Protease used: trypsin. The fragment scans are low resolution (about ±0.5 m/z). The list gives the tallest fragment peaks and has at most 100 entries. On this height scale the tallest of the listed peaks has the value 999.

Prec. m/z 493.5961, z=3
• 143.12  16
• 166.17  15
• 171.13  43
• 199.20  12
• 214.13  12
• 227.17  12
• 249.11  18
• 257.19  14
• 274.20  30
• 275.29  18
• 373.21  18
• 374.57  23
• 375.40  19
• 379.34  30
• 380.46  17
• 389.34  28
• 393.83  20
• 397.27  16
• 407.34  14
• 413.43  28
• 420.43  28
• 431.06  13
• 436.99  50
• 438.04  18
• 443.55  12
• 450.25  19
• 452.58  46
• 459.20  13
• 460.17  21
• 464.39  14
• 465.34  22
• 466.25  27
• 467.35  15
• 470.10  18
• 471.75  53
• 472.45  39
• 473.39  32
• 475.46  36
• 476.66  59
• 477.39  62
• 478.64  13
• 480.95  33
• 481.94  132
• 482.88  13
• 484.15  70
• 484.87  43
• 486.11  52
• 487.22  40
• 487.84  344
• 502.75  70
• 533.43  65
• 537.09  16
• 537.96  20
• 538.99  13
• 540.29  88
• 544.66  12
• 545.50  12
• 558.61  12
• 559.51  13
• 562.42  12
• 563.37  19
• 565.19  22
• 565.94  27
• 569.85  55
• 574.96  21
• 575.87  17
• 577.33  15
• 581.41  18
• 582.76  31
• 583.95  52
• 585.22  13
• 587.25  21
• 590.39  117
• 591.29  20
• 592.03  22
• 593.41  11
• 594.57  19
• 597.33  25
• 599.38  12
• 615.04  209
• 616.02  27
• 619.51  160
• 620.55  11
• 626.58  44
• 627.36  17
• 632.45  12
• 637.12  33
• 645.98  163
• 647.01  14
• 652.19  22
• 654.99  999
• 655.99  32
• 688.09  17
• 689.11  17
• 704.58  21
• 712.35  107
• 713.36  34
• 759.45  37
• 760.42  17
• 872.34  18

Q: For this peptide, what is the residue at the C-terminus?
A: Lysine (K).

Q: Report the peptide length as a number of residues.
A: It contains 13 residues.

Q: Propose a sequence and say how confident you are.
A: AVETVDDFVLDKK, 0.98

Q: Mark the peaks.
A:
mz,ion
540.29,y9++
590.39,y10++
654.99,y11++
704.58,y12++
171.13,b2
615.04,b6
645.98,y11-H2O++
712.35,b7-H2O
487.84,precursor-H2O+++
616.02,b6 iso1
713.36,b7-H2O iso1

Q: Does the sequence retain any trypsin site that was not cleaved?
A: Yes, 1; the enzyme did not cut after K12.

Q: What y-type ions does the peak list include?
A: y9, y10, y11 and y12.

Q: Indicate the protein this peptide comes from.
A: non-specific protein-tyrosine kinase (CGI_10015507, K1QIS8), residues 61 to 73; number of other genes with the same peptide: 2.